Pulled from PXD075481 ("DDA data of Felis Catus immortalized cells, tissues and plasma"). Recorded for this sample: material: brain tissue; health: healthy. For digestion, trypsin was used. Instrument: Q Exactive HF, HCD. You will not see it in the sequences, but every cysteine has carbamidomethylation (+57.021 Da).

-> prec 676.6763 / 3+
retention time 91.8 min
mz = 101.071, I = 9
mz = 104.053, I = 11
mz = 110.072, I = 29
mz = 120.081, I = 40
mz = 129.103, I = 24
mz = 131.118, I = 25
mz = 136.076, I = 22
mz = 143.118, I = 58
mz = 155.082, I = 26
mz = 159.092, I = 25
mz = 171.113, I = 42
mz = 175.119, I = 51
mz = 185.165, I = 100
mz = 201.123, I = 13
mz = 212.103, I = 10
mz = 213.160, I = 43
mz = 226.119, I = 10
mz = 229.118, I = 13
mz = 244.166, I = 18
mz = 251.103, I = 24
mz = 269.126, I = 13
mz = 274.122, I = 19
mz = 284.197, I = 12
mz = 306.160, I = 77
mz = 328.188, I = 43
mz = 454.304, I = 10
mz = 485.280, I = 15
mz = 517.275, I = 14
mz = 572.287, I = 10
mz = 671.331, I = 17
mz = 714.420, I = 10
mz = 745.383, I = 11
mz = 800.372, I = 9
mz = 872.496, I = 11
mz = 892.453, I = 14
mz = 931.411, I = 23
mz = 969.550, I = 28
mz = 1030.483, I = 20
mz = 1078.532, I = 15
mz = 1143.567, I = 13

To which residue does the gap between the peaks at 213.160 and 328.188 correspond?
That is a gap of 115.028, so it matches aspartate (D) (residue mass 115.027).

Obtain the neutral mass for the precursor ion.
It is 2027.007 Da, since (m/z − 1.00728) × 3 gives that value.

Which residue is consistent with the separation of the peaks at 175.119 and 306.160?
For a gap of 131.041, the match is methionine (M), with residue mass 131.040.

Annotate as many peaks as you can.
- y1 +R, 175.119
- y2 +M, 306.160
- y5 +HLD, 671.331
- y6 +E, 800.372
- y7 +M, 931.411
- y8 +V, 1030.483
- y9 +L, 1143.567
- y9++, 572.287
- b2 +VL, 213.160
- b3 +D, 328.188
- a2, 185.165
- int PG, 155.082
- int LD-CO, 201.123
- int PGG, 212.103
- int APG, 226.119
- int LD, 229.118
- int PGGG, 269.126
- M immonium, 104.053
- H immonium, 110.072

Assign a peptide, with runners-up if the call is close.
VLDAPGGGSMLVMEHLDMR [90%]

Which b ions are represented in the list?
b2 and b3.